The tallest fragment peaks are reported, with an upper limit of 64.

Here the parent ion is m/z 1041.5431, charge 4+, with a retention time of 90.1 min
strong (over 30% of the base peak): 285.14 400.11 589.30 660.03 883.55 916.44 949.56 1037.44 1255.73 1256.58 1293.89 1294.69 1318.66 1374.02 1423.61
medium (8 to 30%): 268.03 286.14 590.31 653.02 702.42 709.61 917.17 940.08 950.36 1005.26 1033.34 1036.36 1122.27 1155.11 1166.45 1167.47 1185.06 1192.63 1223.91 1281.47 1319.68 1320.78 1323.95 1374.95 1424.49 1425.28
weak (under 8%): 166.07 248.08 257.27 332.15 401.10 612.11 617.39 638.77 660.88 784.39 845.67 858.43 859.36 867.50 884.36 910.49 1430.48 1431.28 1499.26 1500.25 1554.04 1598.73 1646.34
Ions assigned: 248.08: y2 +TK, 589.30: y5 +PDE, 702.42: y6 +I, 858.43: y8 +GV, 1318.66: y12, 660.03: y12++, 1430.48: y26++, 1499.26: y27++ +H, 1598.73: y29++ +AQ, 1185.06: y33+++, 1255.73: y35+++ +PD, 1293.89: y36+++ +D, 285.14: b2 +FH, 400.11: b3 +D, 612.11: b5 +PD, 653.02: b12++, 867.50: b16++, 917.17: b17++ +V, 845.67: b23+++, 883.55: b24+++ +I, 1423.61: b26++ +VV, 949.56: b26+++, 1192.63: b33+++, 257.27: a2, 709.61: b13++ or y13++, 916.44: y25+++ or b25+++, 1166.45: y21++ or b21-H2O++, 1374.02: y25++ or b25++, 401.10: b3 isotope, 590.31: y5 isotope, 1319.68: y12 isotope
Matches:
* FHDPDSAVVAQHLTNTVFVDRALIVVPYAEGVIPDETK | 0.99
Modifications: none
Elemental formula: C189H292N48O58
Calculated monoisotopic mass: 4162.1375 Da
From protein: Serine and arginine-rich splicing factor 11 (Srsf11, E9Q6E5)
Location: 111-148
Stretches of unproven order: F1-H2, P4-D5, S6-V9, A10-Q11, L13-T16, F18-L23, P27-E30, G31-V32, P34-E36, T37-K38

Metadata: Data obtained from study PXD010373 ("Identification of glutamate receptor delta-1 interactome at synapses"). Taxonomy: Mus musculus. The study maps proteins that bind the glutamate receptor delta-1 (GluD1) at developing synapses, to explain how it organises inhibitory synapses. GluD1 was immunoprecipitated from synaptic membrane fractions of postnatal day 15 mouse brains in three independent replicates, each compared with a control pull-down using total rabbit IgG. Recorded for this sample: strain: Swiss; material: brain synaptic membrane fraction; time: postnatal day 15; extract: immunoprecipitation, on-bead tryptic digest. Enzyme used for proteolysis: trypsin. Data were collected with HCD fragmentation on Orbitrap Fusion Lumos. Fragment masses are of low resolution, good to about 0.5 m/z.